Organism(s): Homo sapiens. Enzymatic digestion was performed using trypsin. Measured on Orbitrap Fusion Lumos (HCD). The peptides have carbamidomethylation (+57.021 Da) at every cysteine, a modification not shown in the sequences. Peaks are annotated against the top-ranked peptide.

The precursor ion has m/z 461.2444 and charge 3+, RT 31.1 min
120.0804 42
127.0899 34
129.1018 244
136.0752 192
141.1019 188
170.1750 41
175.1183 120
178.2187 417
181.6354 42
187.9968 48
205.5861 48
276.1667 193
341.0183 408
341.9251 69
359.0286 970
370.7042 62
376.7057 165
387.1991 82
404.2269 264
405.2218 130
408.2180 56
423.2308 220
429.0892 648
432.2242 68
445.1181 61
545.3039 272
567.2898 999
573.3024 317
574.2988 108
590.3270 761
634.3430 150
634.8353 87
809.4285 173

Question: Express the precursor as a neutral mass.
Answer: (m/z − 1.00728) × 3 = 1380.711 Da.

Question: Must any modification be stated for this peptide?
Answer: Yes, record a diglycine remnant of ubiquitin on K6.

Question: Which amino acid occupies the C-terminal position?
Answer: Arginine [R].

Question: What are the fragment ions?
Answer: imm. Y at 136.0752 | y1 at 175.1183 | y2 at 276.1667 | y3-NH3 at 387.1991 | y3 at 404.2269 | y5^2+ at 405.2218 | b6^2+ at 408.2180 | a5 at 545.3039 | y4 at 567.2898 | b5 at 573.3024 | y5 at 809.4285

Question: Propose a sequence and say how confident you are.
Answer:
#1 RESSLK[GG]YQTR, 99%

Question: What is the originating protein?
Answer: Mitotic checkpoint protein BUB3 (BUB3, O43684), residues 174 to 183.

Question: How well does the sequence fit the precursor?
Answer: Calculation gives m/z 461.2443, hence an error of +0.3 ppm.

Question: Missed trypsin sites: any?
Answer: The count is 1, after R1.